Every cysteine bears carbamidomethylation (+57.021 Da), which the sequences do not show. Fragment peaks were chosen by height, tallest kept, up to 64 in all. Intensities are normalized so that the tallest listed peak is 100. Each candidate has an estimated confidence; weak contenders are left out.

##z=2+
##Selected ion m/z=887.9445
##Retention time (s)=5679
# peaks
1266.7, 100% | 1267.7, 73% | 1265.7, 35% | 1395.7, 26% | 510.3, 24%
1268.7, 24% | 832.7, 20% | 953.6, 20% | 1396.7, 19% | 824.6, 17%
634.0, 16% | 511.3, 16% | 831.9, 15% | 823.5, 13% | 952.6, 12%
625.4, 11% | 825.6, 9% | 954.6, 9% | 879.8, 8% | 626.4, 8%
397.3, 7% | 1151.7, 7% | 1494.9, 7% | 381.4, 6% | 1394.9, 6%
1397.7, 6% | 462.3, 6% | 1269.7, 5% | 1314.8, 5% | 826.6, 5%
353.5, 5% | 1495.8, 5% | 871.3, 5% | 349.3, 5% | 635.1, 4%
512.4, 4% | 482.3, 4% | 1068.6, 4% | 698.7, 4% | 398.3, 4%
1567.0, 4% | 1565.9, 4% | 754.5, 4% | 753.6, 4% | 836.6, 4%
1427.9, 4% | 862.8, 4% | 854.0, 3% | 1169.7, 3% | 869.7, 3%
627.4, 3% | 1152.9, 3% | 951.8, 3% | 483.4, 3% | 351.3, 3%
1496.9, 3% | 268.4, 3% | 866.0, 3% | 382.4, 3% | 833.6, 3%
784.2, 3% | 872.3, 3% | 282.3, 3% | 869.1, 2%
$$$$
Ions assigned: 349.3 [y2], 462.3 [y3], 625.4 [y4], 753.6 [y5], 824.6 [y6], 952.6 [y7], 1265.7 [y10], 1394.9 [y11], 282.3 [b3], 381.4 [b4], 510.3 [b5], 823.5 [b8], 1151.7 [y9-NH3], 353.5 [a4], 825.6 [y6 M+1], 1152.9 [y9-NH3 M+1]
Leading candidate: LPAVEPTDQAQYLCR(+14.02)
Estimated probability: 90%
Alternatives: nothing close
Molecular formula: C77H123N21O25S | Calculated monoisotopic mass: 1773.8720 Da | Precursor mass error: +1.4 ppm | Protein match: Basement membrane-specific heparan sulfate proteoglycan core protein (HSPG2, P98160) | Organism: Homo sapiens | Residues the ladder does not order: L1-A3, P6-D8, C14-R15

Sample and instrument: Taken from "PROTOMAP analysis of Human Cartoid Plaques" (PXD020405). Derived from Homo sapiens. Enzyme: trypsin. Dissociation method: CID. Expect fragment mass errors of up to 0.5 m/z.